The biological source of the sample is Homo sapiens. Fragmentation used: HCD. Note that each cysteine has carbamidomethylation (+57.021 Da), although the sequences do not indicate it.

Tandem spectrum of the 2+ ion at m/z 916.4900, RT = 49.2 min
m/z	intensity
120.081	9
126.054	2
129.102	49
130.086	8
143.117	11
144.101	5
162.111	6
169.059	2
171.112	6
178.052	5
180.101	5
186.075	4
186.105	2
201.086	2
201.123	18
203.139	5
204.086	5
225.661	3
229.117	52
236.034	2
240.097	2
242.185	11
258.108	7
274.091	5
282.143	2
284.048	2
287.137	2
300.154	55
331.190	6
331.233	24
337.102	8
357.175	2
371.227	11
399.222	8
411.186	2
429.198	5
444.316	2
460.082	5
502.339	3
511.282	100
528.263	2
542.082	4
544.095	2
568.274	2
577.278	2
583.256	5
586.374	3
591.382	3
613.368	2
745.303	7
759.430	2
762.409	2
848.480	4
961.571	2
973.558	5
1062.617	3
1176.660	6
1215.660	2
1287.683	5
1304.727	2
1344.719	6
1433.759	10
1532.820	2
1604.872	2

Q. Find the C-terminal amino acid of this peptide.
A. That is alanine (A).

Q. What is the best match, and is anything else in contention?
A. VEAVEQNTLQEFLKLA
Confidence: almost certain, 99%

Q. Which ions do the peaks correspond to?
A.
  203.14 y2+
  331.23 y3+
  444.32 y4+
  591.38 y5+
  848.48 y7+
  961.57 y8+
  1062.62 y9+
  1176.66 y10+
  1304.73 y11+
  1433.76 y12+
  1532.82 y13+
  229.12 b2+
  300.15 b3+
  399.22 b4+
  528.26 b5+
  1287.68 y11-NH3+
  282.14 b3-H2O+
  201.12 a2+
  371.23 a4+
  357.18 VEQ internal
  429.20 EAVE internal
  502.34 FLKL internal
  120.08 immonium F

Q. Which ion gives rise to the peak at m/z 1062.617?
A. Peak at m/z 1062.617, assigned y9+: the last 9 residues (TLQEFLKLA), charge 1+.

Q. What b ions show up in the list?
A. b2, b3, b4 and b5.

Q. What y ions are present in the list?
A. y2, y3, y4, y5, y7, y8, y9, y10, y11, y12 and y13.